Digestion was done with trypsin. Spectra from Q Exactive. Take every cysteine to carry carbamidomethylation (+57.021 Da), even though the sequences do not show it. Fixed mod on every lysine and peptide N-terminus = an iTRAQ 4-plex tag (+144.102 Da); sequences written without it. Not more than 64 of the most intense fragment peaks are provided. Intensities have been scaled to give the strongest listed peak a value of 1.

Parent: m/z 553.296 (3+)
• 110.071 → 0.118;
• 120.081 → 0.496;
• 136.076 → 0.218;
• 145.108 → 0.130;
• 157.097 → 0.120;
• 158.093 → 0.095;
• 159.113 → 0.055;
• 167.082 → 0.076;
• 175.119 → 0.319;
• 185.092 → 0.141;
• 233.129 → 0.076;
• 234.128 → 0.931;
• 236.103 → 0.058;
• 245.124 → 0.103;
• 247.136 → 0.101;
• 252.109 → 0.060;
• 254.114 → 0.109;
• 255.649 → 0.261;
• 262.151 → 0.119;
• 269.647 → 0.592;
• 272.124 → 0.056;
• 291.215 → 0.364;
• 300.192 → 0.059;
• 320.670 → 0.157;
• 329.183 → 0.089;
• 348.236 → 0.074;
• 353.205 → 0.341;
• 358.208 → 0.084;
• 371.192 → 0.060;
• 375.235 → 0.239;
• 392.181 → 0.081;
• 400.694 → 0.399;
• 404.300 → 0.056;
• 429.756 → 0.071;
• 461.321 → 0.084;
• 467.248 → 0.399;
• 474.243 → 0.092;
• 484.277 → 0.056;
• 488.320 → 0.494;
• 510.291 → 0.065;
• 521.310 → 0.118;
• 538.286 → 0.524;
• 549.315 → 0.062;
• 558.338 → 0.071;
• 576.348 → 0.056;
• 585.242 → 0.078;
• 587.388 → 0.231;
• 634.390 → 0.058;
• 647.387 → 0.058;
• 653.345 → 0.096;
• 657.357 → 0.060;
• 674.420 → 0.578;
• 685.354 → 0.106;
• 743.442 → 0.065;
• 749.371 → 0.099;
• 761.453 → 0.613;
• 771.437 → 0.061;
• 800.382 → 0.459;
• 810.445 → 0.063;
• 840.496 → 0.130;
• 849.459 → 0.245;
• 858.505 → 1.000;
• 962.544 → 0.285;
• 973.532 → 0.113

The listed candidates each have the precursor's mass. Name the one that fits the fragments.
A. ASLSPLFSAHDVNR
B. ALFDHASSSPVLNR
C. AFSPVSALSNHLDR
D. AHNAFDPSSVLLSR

D - AHNAFDPSSVLLSR. Number of matched b and y ions: 2 for A, 2 for B, 2 for C and 19 for D.

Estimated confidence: 99%
Ions assigned: [(110.071, "H immonium"), (120.081, "F immonium"), (145.108, "intact tag"), (157.097, "internal-PS-CO"), (158.093, "y1-NH3"), (167.082, "internal-PS-H2O"), (175.119, "y1"), (185.092, "internal-PS"), (234.128, "b3 2+"), (245.124, "y2-NH3"), (252.109, "internal-HN"), (254.114, "internal-PSS-H2O"), (262.151, "y2"), (269.647, "b4 2+"), (272.124, "internal-PSS"), (300.192, "internal-SVL"), (353.205, "b2"), (358.208, "y3-NH3"), (371.192, "internal-PSSV"), (375.235, "y3"), (392.181, "b6-NH3 2+"), (400.694, "b6 2+"), (429.756, "y8 2+"), (467.248, "b3"), (484.277, "internal-PSSVL"), (488.320, "y4"), (510.291, "a4"), (538.286, "b4"), (587.388, "y5"), (653.345, "y12 2+"), (657.357, "a5"), (674.420, "y6"), (685.354, "b5"), (743.442, "y7-H2O"), (761.453, "y7"), (800.382, "b6"), (840.496, "y8-H2O"), (858.505, "y8"), (973.532, "y9")]